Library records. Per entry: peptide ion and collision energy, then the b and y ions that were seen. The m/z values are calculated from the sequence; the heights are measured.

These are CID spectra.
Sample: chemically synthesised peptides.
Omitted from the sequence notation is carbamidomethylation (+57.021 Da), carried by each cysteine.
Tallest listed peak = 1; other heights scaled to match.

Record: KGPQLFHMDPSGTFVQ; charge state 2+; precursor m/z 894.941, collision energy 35
524.319 : 0.02 [b5]
671.388 : 0.05 [b6]
689.827 : 0.06 [y12^2]
698.838 : 0.03 [b13^2]
735.367 : 0.22 [y7]
772.372 : 0.26 [b14^2]
802.382 : 0.02 [y14^2]
808.446 : 0.15 [b7]
821.906 : 1.00 [b15^2]
830.893 : 0.05 [y15^2]
850.394 : 0.03 [y8]
939.487 : 0.06 [b8]
981.435 : 0.02 [y9]
1054.514 : 0.31 [b9]
1118.494 : 0.05 [y10]
1238.599 : 0.02 [b11]
1265.562 : 0.02 [y11]
1295.620 : 0.01 [b12]
1378.646 : 0.01 [y12]
1396.668 : 0.03 [b13]
1543.736 : 0.02 [b14]
1642.805 : 0.02 [b15]

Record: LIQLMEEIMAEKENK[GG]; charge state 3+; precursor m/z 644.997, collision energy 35
227.175 : 0.12 [b2]
261.156 : 0.06 [y1]
355.234 : 0.11 [b3]
375.199 : 0.03 [y2]
416.712 : 0.03 [y6^2]
468.318 : 0.06 [b4]
482.232 : 0.06 [y7^2]
504.241 : 0.03 [y3]
538.774 : 0.05 [y8^2]
599.359 : 0.06 [b5]
603.295 : 0.08 [y9^2]
632.336 : 0.15 [y4]
667.816 : 0.08 [y10^2]
715.375 : 0.02 [b12^2]
728.401 : 0.02 [b6]
733.337 : 0.33 [y11^2]
761.379 : 0.08 [y5]
779.896 : 0.03 [b13^2]
789.879 : 0.32 [y12^2]
832.416 : 0.09 [y6]
836.918 : 0.05 [b14^2]
853.908 : 1.00 [y13^2]
857.444 : 0.06 [b7]
910.450 : 0.06 [y14^2]
963.456 : 0.05 [y7]
970.528 : 0.06 [b8]
1076.541 : 0.01 [y8]
1101.568 : 0.01 [b9]

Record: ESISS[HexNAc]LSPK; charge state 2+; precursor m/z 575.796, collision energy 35
217.082 : 0.11 [b2]
244.166 : 0.41 [y2]
330.166 : 0.11 [b3]
331.198 : 0.90 [y3]
411.216 : 0.01 [y6^2]
417.198 : 0.12 [b4]
444.282 : 0.50 [y4]
467.758 : 0.17 [y7^2]
511.274 : 0.03 [y8^2]
707.309 : 0.03 [b5]
734.393 : 0.27 [y5]
820.393 : 0.10 [b6]
821.425 : 1.00 [y6]
907.425 : 0.13 [b7]
934.509 : 0.40 [y7]
1021.541 : 0.03 [y8]

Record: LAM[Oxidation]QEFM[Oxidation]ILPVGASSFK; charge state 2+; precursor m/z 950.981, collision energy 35
381.213 : 0.01 [y3]
460.222 : 0.01 [b4]
468.245 : 0.04 [y4]
539.282 : 0.01 [y5]
589.265 : 0.04 [b5]
596.304 : 0.15 [y6]
695.372 : 0.01 [y7]
736.333 : 0.04 [b6]
792.425 : 1.00 [y8]
858.920 : 0.11 [y15^2]
883.369 : 0.07 [b7]
894.439 : 0.01 [y16^2]
905.509 : 0.34 [y9]
996.453 : 0.20 [b8]
1018.593 : 0.11 [y10]
1109.537 : 0.55 [b9]
1165.629 : 0.12 [y11]
1305.658 : 0.11 [b11]
1312.697 : 0.17 [y12]
1433.717 : 0.05 [b13]
1441.740 : 0.06 [y13]
1520.749 : 0.02 [b14]
1569.798 : 0.04 [y14]
1754.849 : 0.01 [b16]

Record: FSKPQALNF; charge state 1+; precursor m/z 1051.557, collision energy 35
393.213 : 0.01 [y3]
460.255 : 0.01 [b4]
588.314 : 0.02 [b5]
592.309 : 0.02 [y5]
659.351 : 0.12 [b6]
689.362 : 1.00 [y6]
772.435 : 0.45 [b7]
817.457 : 0.29 [y7]
886.478 : 0.42 [b8]
904.489 : 0.09 [y8]

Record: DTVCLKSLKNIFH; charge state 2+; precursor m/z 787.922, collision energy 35
303.145 : 0.27 [y2]
316.150 : 0.04 [b3]
359.184 : 0.02 [b6^2]
386.229 : 0.01 [y6^2]
416.229 : 0.06 [y3]
459.242 : 0.03 [b8^2]
476.181 : 0.11 [b4]
493.793 : 0.01 [y8^2]
523.289 : 0.02 [b9^2]
530.272 : 0.21 [y4]
550.335 : 0.10 [y9^2]
580.311 : 0.06 [b10^2]
589.265 : 0.12 [b5]
630.350 : 0.36 [y10^2]
636.853 : 0.09 [b11^2]
658.367 : 0.32 [y5]
679.884 : 0.16 [y11^2]
710.387 : 0.22 [b12^2]
717.360 : 0.12 [b6]
730.408 : 0.79 [y12^2]
771.451 : 0.31 [y6]
804.392 : 0.12 [b7]
858.483 : 0.68 [y7]
917.476 : 0.20 [b8]
986.578 : 0.48 [y8]
1045.571 : 0.16 [b9]
1099.662 : 0.21 [y9]
1159.614 : 0.08 [b10]
1259.693 : 0.12 [y10]
1272.698 : 0.50 [b11]
1358.761 : 0.02 [y11]
1419.766 : 1.00 [b12]